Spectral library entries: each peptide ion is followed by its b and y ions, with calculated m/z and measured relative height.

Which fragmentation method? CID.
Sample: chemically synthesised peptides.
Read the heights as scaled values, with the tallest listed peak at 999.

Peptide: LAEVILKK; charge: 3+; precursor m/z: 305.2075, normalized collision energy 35
1. 147.113 | 20 = y1
2. 185.128 | 80 = b2
3. 275.208 | 10 = y2
4. 365.247 | 250 = y6++
5. 388.292 | 50 = y3
6. 400.766 | 999 = y7++
7. 413.239 | 30 = b4
8. 501.376 | 20 = y4
9. 600.444 | 10 = y5

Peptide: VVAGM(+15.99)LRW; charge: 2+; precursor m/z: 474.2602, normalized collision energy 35
1. 199.144 | 270 = b2
2. 205.097 | 60 = y1
3. 270.181 | 60 = b3
4. 327.203 | 10 = b4
5. 361.198 | 40 = y2
6. 372.215 | 40 = b7++
7. 375.192 | 180 = y6++
8. 424.726 | 80 = y7++
9. 587.322 | 20 = b6
10. 621.318 | 20 = y4
11. 678.339 | 140 = y5
12. 743.423 | 140 = b7
13. 749.376 | 999 = y6
14. 848.445 | 30 = y7

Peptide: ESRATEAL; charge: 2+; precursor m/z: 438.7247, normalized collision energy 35
1. 132.102 | 436 = y1
2. 203.139 | 672 = y2
3. 217.082 | 18 = b2
4. 332.182 | 91 = y3
5. 337.659 | 36 = b6++
6. 373.183 | 944 = b3
7. 374.203 | 18 = y7++
8. 433.229 | 36 = y4
9. 504.266 | 36 = y5
10. 545.268 | 109 = b5
11. 660.367 | 36 = y6
12. 674.310 | 472 = b6
13. 745.348 | 999 = b7
14. 747.400 | 18 = y7

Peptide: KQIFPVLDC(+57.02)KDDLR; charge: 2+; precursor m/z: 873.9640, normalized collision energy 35
1. 257.161 | 40 = b2
2. 288.203 | 260 = y2
3. 370.245 | 50 = b3
4. 403.230 | 70 = y3
5. 461.208 | 20 = y7++
6. 471.276 | 20 = b8++
7. 517.313 | 190 = b4
8. 518.257 | 80 = y4
9. 567.285 | 10 = y9++
10. 614.366 | 30 = b5
11. 615.339 | 10 = b10++
12. 615.811 | 90 = y10++
13. 646.352 | 20 = y5
14. 672.853 | 40 = b11++
15. 689.345 | 90 = y11++
16. 713.434 | 80 = b6
17. 730.366 | 20 = b12++
18. 745.887 | 120 = y12++
19. 786.908 | 180 = b13++
20. 806.383 | 310 = y6
21. 809.917 | 519 = y13++
22. 826.519 | 80 = b7
23. 921.409 | 160 = y7
24. 941.545 | 220 = b8
25. 1034.494 | 140 = y8
26. 1101.576 | 20 = b9
27. 1133.562 | 50 = y9
28. 1229.671 | 60 = b10
29. 1230.615 | 999 = y10
30. 1344.698 | 70 = b11
31. 1377.683 | 310 = y11
32. 1459.725 | 420 = b12
33. 1490.767 | 370 = y12
34. 1572.809 | 50 = b13
35. 1618.826 | 40 = y13

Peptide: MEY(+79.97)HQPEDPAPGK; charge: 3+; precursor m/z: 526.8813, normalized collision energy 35
1. 186.616 | 10 = y4++
2. 204.134 | 20 = y2
3. 235.142 | 40 = y5++
4. 261.090 | 80 = b2
5. 301.187 | 250 = y3
6. 321.093 | 10 = b4++
7. 357.177 | 10 = y7++
8. 372.224 | 30 = y4
9. 385.122 | 170 = b5++
10. 405.703 | 280 = y8++
11. 433.649 | 40 = b6++
12. 469.277 | 899 = y5
13. 498.170 | 200 = b7++
14. 504.120 | 60 = b3
15. 538.262 | 40 = y10++
16. 555.684 | 999 = b8++
17. 584.304 | 150 = y6
18. 604.210 | 20 = b9++
19. 639.728 | 100 = b10++
20. 641.179 | 130 = b4
21. 659.777 | 360 = y11++
22. 688.255 | 20 = b11++
23. 713.346 | 30 = y7
24. 716.766 | 50 = b12++
25. 724.298 | 280 = y12++
26. 769.237 | 170 = b5
27. 810.399 | 220 = y8
28. 995.333 | 10 = b7
29. 1110.360 | 20 = b8

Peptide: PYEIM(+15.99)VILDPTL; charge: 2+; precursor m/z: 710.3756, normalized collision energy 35
1. 233.150 | 40 = y2
2. 330.202 | 280 = y3
3. 390.166 | 30 = b3
4. 445.229 | 589 = y4
5. 503.250 | 50 = b4
6. 558.313 | 320 = y5
7. 650.285 | 100 = b5
8. 671.397 | 919 = y6
9. 749.354 | 999 = b6
10. 770.466 | 60 = y7
11. 862.438 | 539 = b7
12. 917.501 | 50 = y8
13. 975.522 | 929 = b8
14. 1030.585 | 20 = y9
15. 1090.549 | 539 = b9
16. 1159.628 | 20 = y10
17. 1288.649 | 20 = b11

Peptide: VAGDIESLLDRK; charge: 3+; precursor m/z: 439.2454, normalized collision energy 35
1. 171.113 | 60 = b2
2. 303.214 | 20 = y2
3. 487.287 | 30 = y8++
4. 544.801 | 10 = y9++
5. 573.312 | 999 = y10++
6. 608.830 | 280 = y11++

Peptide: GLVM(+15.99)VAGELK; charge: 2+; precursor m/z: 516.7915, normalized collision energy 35
1. 147.113 | 10 = y1
2. 171.113 | 40 = b2
3. 260.197 | 230 = y2
4. 270.181 | 140 = b3
5. 382.205 | 30 = y7++
6. 389.239 | 80 = y3
7. 417.217 | 200 = b4
8. 431.739 | 999 = y8++
9. 446.261 | 390 = y4
10. 488.281 | 140 = y9++
11. 587.322 | 290 = b6
12. 616.366 | 280 = y6
13. 644.344 | 60 = b7
14. 763.402 | 509 = y7
15. 773.386 | 210 = b8
16. 862.470 | 170 = y8
17. 886.470 | 230 = b9

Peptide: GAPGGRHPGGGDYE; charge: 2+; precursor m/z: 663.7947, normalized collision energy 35
1. 311.124 | 30 = y2
2. 483.172 | 10 = y4
3. 496.263 | 30 = b6
4. 508.736 | 290 = b12++
5. 540.194 | 30 = y5
6. 551.239 | 20 = y11++
7. 590.268 | 150 = b13++
8. 599.765 | 999 = y12++
9. 633.322 | 250 = b7
10. 635.284 | 10 = y13++
11. 694.268 | 210 = y7
12. 787.396 | 20 = b9
13. 831.327 | 10 = y8
14. 1016.466 | 30 = b12
15. 1044.449 | 20 = y10

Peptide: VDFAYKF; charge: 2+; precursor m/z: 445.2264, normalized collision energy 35
1. 166.086 | 160 = y1
2. 215.103 | 420 = b2
3. 294.181 | 80 = y2
4. 338.179 | 150 = y5++
5. 362.171 | 150 = b3
6. 362.687 | 50 = b6++
7. 433.208 | 120 = b4
8. 457.245 | 270 = y3
9. 528.282 | 290 = y4
10. 596.271 | 170 = b5
11. 675.350 | 999 = y5
12. 724.366 | 200 = b6
13. 790.377 | 140 = y6

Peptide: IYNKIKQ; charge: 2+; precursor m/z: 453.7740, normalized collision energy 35
1. 147.076 | 190 = y1
2. 275.171 | 110 = y2
3. 277.155 | 240 = b2
4. 315.700 | 70 = y5++
5. 316.692 | 40 = b5++
6. 380.739 | 30 = b6++
7. 388.255 | 150 = y3
8. 391.198 | 70 = b3
9. 397.232 | 340 = y6++
10. 516.350 | 110 = y4
11. 519.293 | 160 = b4
12. 630.393 | 999 = y5
13. 632.377 | 350 = b5
14. 760.472 | 370 = b6
15. 793.457 | 220 = y6

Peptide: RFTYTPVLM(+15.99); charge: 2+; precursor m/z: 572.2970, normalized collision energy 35
1. 166.053 | 140 = y1
2. 279.137 | 569 = y2
3. 304.177 | 20 = b2
4. 383.698 | 30 = b6++
5. 405.224 | 30 = b3
6. 433.232 | 70 = b7++
7. 475.258 | 669 = y4
8. 489.774 | 170 = b8++
9. 669.336 | 619 = b5
10. 739.370 | 20 = y6
11. 766.388 | 10 = b6
12. 840.417 | 20 = y7
13. 865.457 | 929 = b7
14. 978.541 | 999 = b8